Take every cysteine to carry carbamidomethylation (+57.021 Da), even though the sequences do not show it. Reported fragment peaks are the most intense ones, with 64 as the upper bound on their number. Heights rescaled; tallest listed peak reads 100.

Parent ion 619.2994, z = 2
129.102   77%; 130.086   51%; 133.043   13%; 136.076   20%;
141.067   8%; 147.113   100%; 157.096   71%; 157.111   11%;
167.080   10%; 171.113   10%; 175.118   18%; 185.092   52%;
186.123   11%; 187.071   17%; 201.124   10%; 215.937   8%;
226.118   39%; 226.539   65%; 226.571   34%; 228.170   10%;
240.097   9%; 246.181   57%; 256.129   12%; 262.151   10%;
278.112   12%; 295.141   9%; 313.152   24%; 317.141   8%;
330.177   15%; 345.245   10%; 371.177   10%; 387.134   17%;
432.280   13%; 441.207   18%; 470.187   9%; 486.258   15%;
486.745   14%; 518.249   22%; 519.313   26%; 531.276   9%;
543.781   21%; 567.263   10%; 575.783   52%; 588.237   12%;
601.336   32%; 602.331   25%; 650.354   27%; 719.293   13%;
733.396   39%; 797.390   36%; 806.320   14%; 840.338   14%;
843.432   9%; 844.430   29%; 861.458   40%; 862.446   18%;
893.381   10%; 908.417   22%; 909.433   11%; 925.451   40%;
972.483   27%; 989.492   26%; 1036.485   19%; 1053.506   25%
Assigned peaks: 147.113: y1 +K | 246.181: y2 +V | 345.245: y3 +V | 432.280: y4 +S | 519.313: y5 +S | 650.354: y6 +M | 797.390: y7 +M(+15.99) | 925.451: y8 +Q | 1053.506: y9 +Q | 575.783: y10^2+ +P | 185.092: b2 +SP | 313.152: b3 +Q | 441.207: b4 +Q | 588.237: b5 +M(+15.99) | 719.293: b6 +M | 806.320: b7 +S | 129.102: y1-H2O | 130.086: y1-NH3 | 228.170: y2-H2O | 733.396: y7-CH4SO | 908.417: y8-NH3 | 1036.485: y9-NH3 | 518.249: y9-H2O^2+ | 543.781: y10-CH4SO^2+ | 567.263: y10-NH3^2+ | 167.080: b2-H2O | 295.141: b3-H2O | 157.096: a2 | 226.118: internal-PQ
Top candidate: SPQQM(+15.99)MSSVVK (95%)
Mods: oxidation on M5
Molecular formula: C50H88N14O18S2
Calculated mass: 1236.5842 Da
Precursor mass error: +0.0 ppm
Intensity explained: 60%
From protein: 4Fe-4S dicluster domain-containing protein (CBS1_09600, A0ABX5QU33)
Position in protein: 324-334
Taxon: Fervidobacterium changbaicum

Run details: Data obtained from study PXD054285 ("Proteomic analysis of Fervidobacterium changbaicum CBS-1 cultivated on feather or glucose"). Sample source (organism): Fervidobacterium changbaicum. Experimental condition: strain: CBS-1; genome: CP026721. enzyme=trypsin. The measurements were made on Orbitrap Exploris 480.